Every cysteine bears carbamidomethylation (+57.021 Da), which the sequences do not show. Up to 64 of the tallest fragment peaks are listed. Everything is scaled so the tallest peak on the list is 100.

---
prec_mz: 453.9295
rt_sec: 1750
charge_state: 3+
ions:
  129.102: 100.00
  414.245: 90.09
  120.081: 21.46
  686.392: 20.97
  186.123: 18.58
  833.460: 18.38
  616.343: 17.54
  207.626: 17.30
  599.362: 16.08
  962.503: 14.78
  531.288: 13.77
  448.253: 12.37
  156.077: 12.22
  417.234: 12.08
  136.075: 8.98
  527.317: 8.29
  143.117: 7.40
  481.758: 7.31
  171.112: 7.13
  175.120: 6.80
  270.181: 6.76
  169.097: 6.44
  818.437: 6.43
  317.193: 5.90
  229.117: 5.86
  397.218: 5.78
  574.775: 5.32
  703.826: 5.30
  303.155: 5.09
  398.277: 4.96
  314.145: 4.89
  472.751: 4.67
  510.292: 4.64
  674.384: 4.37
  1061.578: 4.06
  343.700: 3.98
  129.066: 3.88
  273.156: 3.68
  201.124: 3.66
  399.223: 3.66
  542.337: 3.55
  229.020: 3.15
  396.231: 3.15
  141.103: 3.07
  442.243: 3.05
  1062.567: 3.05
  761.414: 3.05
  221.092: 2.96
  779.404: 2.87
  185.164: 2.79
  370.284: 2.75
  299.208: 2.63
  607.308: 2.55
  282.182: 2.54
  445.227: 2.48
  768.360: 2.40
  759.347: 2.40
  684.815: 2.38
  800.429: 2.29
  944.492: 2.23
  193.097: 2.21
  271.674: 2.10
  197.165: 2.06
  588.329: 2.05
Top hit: KGIVEFSGKPAAR - 99%
Calculated monoisotopic mass: 1358.7670 Da
Error: -0.3 ppm
From protein: Non-POU domain-containing octamer-binding protein (NONO, Q15233)
Residues: 190-202
Taxon: Homo sapiens
Observed mass: 1358.767 Da
What each peak is: 120.08 is F immonium; 141.10 is b3-H2O++; 143.12 is internal GI-CO; 169.10 is b2-NH3; 171.11 is internal GI; 175.12 is y1; 186.12 is b2; 201.12 is internal VE-CO; 207.63 is y4++; 229.12 is internal VE; 270.18 is internal GIV; 271.67 is y5++; 273.16 is internal SGK; 282.18 is b3-NH3; 299.21 is b3; 317.19 is y3; 343.70 is y7++; 396.23 is y4-H2O; 397.22 is y4-NH3; 398.28 is b4; 399.22 is internal GIVE; 414.25 is y4; 417.23 is y8++; 448.25 is prec-NH3+++; 472.75 is y9-H2O++; 481.76 is y9++; 510.29 is b5-NH3; 527.32 is b5; 531.29 is y10++; 542.34 is y5; 599.36 is y6; 616.34 is y12++; 674.38 is b6; 686.39 is y7; 761.41 is b7; 800.43 is b8-H2O; 818.44 is b8; 833.46 is y8; 944.49 is y9-H2O; 962.50 is y9; 1061.58 is y10

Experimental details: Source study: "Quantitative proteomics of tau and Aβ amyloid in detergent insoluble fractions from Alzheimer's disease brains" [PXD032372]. Derived from Homo sapiens. Experimental condition: material: frontal cortex; clinical group: Alzheimer's disease. The protease used was Lys-N. Instrument: Orbitrap Eclipse; fragmentation: HCD.